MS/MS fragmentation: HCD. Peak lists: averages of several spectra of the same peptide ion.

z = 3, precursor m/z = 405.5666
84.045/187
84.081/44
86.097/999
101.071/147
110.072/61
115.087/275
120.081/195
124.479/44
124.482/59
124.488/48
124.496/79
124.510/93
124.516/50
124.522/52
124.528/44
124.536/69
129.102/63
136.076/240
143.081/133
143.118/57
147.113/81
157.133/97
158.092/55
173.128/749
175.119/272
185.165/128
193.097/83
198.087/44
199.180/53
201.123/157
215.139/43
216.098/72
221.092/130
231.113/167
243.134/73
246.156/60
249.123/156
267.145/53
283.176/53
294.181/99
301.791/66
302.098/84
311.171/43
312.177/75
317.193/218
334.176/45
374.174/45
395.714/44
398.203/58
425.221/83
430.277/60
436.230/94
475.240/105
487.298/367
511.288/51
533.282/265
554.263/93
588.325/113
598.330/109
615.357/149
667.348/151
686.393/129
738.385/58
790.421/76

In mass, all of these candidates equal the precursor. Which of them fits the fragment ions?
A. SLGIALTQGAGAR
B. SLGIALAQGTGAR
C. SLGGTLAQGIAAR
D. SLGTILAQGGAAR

C - SLGGTLAQGIAAR. Matched b and y ions by option: 3 for A, 3 for B, 8 for C and 4 for D.

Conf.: very strong, 99%
Ions assigned:
- immonium Q-NH3, 84.045
- immonium L/I, 86.097
- immonium Q, 101.071
- internal-AA-CO, 115.087
- internal-AA, 143.081
- y1-NH3, 158.092
- a2, 173.128
- y1, 175.119
- internal-GGT-H2O, 198.087
- b2, 201.123
- internal-TL, 215.139
- internal-GGT, 216.098
- y2, 246.156
- y3, 317.193
- b5-H2O, 398.203
- y4, 430.277
- y5, 487.298
- b6-H2O, 511.288
- y6-NH3, 598.330
- y6, 615.357
- y7, 686.393